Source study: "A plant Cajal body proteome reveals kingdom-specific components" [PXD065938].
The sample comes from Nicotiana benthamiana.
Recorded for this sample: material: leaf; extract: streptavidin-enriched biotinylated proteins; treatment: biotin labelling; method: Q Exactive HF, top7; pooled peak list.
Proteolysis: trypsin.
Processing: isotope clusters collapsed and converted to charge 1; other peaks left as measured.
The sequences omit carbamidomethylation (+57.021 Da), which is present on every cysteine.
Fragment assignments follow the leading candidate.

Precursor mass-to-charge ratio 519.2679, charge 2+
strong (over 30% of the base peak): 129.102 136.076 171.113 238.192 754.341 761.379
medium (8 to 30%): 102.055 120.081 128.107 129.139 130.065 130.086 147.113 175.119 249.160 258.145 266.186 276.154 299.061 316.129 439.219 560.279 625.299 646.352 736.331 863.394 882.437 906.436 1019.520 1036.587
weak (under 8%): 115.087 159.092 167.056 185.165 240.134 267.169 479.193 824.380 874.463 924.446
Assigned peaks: y1 +K 147.113, y2 +E 276.154, y3 +Y 439.219, y4 +W 625.299, y5 +E 754.341, b1 +[+42.0106]-K 171.113, y1-H2O 129.102, y1-NH3 130.086, y2-H2O 258.145, y5-H2O 736.331, b2-H2O 266.186, b2-NH3 267.169, int EW 316.129, int EWY 479.193, imm. E 102.055, imm. Y 136.076, imm. W 159.092
Plausible peptides:
* [+42.0106]-KLEWYEK: 0.90
Formula: C50H72N10O14
Monoisotopic mass: 1036.5229 Da
Precursor mass error: -1.6 ppm
Matched intensity: 54%
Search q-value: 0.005
Measured neutral mass: 1036.521 Da
Stretches of unproven order: none